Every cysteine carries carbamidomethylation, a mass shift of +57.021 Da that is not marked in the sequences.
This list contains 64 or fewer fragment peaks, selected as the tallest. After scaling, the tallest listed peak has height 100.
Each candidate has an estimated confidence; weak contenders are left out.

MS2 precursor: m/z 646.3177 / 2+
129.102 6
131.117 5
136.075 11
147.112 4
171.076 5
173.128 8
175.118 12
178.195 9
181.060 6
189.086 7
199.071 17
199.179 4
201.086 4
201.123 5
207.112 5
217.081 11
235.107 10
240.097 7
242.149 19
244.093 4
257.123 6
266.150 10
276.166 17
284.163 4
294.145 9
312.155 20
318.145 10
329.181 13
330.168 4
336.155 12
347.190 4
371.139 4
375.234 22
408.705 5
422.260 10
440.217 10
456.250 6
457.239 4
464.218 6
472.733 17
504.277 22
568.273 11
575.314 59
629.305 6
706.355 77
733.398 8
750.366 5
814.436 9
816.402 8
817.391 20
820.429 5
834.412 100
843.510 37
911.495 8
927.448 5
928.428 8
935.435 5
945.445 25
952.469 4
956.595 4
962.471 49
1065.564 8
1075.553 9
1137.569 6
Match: ESLQQMAEVTR
Assignment confidence: very strong
Close rivals: none found
PTMs: none | Chemical formula: C52H90N16O20S | Mass error: -2.3 ppm | Cleavages seen: 9 of 10 | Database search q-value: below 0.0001 | Protein match: Glucosidase 2 subunit beta (PRKCSH, P14314) | Protein positions: 125-135 | Protein's organism: Homo sapiens | Order not fixed by the main ion series: E1-S2
Peak annotations: {"834.412": "y7", "706.355": "y6", "575.314": "y5", "962.471": "y8", "945.445": "y8-NH3", "504.277": "y4", "375.234": "y3", "312.155": "b3-H2O", "817.391": "y7-NH3", "242.149": "internal LQ", "276.166": "y2", "199.071": "b2-H2O", "472.733": "y8-H2O++", "329.181": "internal SLQ", "175.118": "y1", "217.081": "b2", "568.273": "b5-H2O", "440.217": "b4-H2O", "1075.553": "y9", "173.128": "internal SL-CO", "816.402": "y7-H2O", "189.086": "a2", "257.123": "internal QQ", "201.123": "internal SL", "408.705": "y7-H2O++", "457.239": "internal SLQQ", "201.086": "internal AE", "330.168": "b3"}

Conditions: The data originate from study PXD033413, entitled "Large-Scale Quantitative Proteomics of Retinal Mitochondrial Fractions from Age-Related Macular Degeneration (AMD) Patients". Biological source: Homo sapiens. The sample: material: retinal pigment epithelium, organelle-enriched fraction; clinical group: early AMD (Minnesota Grading System stage 2). Digestion of the proteins employed trypsin. Analysis was carried out on Orbitrap Fusion Lumos.